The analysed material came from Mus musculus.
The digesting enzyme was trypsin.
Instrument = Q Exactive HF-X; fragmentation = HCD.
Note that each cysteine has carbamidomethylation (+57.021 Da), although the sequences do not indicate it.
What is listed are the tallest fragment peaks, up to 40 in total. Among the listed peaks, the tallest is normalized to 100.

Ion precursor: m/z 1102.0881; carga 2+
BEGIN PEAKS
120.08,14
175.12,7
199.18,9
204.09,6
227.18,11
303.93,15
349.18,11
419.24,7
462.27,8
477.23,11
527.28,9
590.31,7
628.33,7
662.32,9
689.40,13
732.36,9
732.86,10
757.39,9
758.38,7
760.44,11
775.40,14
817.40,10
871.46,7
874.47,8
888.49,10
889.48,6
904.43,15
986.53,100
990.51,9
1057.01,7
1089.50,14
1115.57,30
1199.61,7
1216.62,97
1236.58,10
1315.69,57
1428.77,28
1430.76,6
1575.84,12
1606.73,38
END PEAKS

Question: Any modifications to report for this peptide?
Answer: No modifications to list.

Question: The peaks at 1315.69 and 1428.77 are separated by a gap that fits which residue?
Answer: The peaks are 113.08 apart, matching leucine or isoleucine (L/I) with residue mass 113.08.

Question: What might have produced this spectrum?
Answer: LLGQDTFLVTEPEAGGLLSSR (prob. 99%)

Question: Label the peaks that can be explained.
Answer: {"986.53": "y10", "1216.62": "y12", "1315.69": "y13", "1115.57": "y11", "1428.77": "y14", "120.08": "imm(F)", "775.40": "b7", "689.40": "y7", "1575.84": "y15", "760.44": "y8", "227.18": "b2", "349.18": "y3", "477.23": "int DTFL", "888.49": "b8", "757.39": "b7-H2O", "199.18": "a2", "527.28": "b5", "462.27": "y4", "175.12": "y1", "758.38": "b7-NH3", "871.46": "b8-NH3", "628.33": "b6", "889.48": "y9"}

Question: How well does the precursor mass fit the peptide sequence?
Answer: From the calculated m/z, 1102.0839, an error of +3.8 ppm follows.

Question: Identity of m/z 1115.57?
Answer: m/z 1115.57 is y11: the last 11 residues (EPEAGGLLSSR), charge 1+.